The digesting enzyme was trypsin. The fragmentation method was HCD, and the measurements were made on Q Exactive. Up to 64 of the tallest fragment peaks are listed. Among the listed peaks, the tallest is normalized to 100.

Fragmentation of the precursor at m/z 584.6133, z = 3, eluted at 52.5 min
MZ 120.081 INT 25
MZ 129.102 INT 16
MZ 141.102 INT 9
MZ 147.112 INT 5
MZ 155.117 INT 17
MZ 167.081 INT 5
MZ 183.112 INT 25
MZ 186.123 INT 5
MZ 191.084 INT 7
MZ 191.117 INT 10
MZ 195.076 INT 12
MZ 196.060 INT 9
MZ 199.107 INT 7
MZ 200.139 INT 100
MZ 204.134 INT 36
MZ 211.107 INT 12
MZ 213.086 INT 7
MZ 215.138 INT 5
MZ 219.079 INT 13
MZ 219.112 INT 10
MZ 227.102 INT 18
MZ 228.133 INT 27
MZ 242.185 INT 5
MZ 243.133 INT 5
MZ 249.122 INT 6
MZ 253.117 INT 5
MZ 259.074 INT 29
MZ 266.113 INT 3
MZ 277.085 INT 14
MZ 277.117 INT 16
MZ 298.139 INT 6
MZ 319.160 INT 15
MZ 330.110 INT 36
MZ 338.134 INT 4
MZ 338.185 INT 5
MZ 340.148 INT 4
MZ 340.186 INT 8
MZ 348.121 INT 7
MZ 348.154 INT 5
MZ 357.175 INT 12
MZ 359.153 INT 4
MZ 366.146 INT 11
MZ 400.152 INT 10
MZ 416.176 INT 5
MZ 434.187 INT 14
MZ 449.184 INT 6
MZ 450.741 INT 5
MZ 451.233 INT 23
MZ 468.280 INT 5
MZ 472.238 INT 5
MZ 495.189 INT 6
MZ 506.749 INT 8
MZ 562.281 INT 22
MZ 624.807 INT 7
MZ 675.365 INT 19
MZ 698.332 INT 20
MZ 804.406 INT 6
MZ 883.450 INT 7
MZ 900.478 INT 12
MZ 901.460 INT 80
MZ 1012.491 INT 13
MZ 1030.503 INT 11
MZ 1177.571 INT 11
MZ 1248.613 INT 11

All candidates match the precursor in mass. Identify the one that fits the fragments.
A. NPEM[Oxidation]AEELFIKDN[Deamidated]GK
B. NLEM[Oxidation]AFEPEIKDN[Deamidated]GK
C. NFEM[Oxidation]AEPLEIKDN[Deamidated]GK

The answer is B. Matches (b and y ions) = 7 for A, 16 for B and 8 for C.

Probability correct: 99%
Fragment annotation: 147.11: y1 | 204.13: y2 | 319.16: y3 | 434.19: y4 | 562.28: y5 | 675.37: y6 | 338.19: y6(2+) | 804.41: y7 | 901.46: y8 | 451.23: y8(2+) | 1030.50: y9 | 1177.57: y10 | 1248.61: y11 | 624.81: y11(2+) | 228.13: b2 | 357.18: b3 | 129.10: y1-18 | 186.12: y2-18 | 416.18: y4-18 | 883.45: y8-18 | 1012.49: y9-18 | 506.75: y9-18(2+) | 211.11: b2-17 | 340.15: b3-17 | 200.14: a2 | 191.08: internal M[Oxidation]A-28 | 191.12: internal AF-28 | 199.11: internal EP-28 | 215.14: internal LE-28 | 219.08: internal M[Oxidation]A | 219.11: internal AF | 227.10: internal EP | 242.19: internal IK | 243.13: internal LE | 249.12: internal FE-28 | 259.07: internal EM[Oxidation]-18 | 277.09: internal EM[Oxidation] | 277.12: internal FE | 330.11: internal EM[Oxidation]A-18 | 340.19: internal PEI | 348.12: internal EM[Oxidation]A | 348.15: internal AFE | 359.15: internal KDN[Deamidated] | 366.15: internal M[Oxidation]AF | 468.28: internal PEIK | 472.24: internal IKDN[Deamidated] | 495.19: internal EM[Oxidation]AF | 698.33: internal PEIKDN[Deamidated] | 120.08: imm F